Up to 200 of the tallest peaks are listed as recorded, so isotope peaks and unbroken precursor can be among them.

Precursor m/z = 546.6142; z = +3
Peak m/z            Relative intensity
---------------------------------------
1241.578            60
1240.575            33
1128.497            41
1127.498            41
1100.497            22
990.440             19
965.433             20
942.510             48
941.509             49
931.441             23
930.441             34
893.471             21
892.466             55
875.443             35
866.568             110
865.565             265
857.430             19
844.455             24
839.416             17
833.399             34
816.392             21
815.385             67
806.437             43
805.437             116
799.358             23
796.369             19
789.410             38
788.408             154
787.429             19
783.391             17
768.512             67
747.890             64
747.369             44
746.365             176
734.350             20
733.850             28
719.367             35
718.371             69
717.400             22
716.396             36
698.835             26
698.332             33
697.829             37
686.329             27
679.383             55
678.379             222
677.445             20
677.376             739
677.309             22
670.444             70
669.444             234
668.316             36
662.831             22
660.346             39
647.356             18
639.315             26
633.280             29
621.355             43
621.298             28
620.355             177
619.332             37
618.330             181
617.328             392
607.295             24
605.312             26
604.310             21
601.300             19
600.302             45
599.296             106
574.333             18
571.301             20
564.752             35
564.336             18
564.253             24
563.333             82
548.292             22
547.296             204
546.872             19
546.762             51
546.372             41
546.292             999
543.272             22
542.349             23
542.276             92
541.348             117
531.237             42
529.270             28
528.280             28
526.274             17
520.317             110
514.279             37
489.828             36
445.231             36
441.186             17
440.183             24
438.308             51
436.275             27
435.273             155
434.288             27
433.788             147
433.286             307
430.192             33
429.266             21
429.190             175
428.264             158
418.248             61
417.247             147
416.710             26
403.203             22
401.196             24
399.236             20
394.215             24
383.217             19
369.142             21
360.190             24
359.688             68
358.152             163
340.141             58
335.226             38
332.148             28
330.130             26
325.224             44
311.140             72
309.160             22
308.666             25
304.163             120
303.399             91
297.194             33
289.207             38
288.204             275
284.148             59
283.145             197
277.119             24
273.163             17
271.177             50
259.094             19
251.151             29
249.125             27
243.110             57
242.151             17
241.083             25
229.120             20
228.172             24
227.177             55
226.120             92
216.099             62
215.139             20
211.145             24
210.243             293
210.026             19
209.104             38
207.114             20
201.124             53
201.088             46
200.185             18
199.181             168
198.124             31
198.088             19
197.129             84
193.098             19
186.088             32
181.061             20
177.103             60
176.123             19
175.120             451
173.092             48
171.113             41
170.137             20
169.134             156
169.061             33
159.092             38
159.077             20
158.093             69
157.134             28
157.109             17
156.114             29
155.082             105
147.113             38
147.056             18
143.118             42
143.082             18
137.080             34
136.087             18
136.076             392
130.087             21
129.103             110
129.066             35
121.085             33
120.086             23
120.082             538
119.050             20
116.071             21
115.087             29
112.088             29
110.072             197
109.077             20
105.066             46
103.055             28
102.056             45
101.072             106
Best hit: GYHAIGFSQGGQFLR
Probability: 0.99
Chemical formula: C75H108N22O20
Monoisotopic mass: 1636.8110 Da
Error: +5.9 ppm
Share of listed intensity explained: 41%
Cleavages seen: 12 of 14
Neutral mass: 1636.821 Da
Marked peaks: 677.376 y6; 120.082 Imm-F; 175.120 y1; 136.076 Imm-Y; 288.204 y2; 678.379 y6 M+1; 110.072 Imm-H; 620.355 y5; 746.365 b7; 429.190 b4; 358.152 b3; 435.273 y3; 788.408 y7-NH3; 805.437 y7; 101.072 Imm-Q; 599.296 b6; 542.276 b5; 563.333 y4; 158.093 y1-NH3; 718.371 a7; 815.385 b8-H2O; 216.099 internal-SQ; 340.141 b3-H2O; 243.110 internal-QGG; 679.383 y6 M+2; 892.466 y8; 271.177 y2-NH3; 600.302 b6 M+1; 747.369 b7 M+1; 621.355 y5 M+1; 806.437 y7 M+1; 143.118 internal-IG-CO; 171.113 internal-IG; 660.346 y6-NH3; 289.207 y2 M+1; 209.104 internal-HA; 789.410 y7-NH3 M+1; 514.279 a5; 875.443 y8-NH3; 137.080 Imm-Y M+1; 833.399 b8; 121.085 Imm-F M+1; 430.192 b4 M+1; 186.088 internal-QG; 112.088 Imm-R-NH3; 436.275 y3 M+1; 401.196 a4; 893.471 y8 M+1; 816.392 b8-H2O M+1; 571.301 a6; 193.098 a2; 198.088 internal-SQ-H2O; 176.123 y1 M+1; 601.300 b6 M+2; 564.336 y4 M+1; 242.151 internal-AIG; 157.109 y1-H2O

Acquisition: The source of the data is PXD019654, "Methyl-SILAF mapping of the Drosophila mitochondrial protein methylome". The sample was prepared from Drosophila melanogaster. Digest: trypsin. The peptide ions were fragmented by HCD.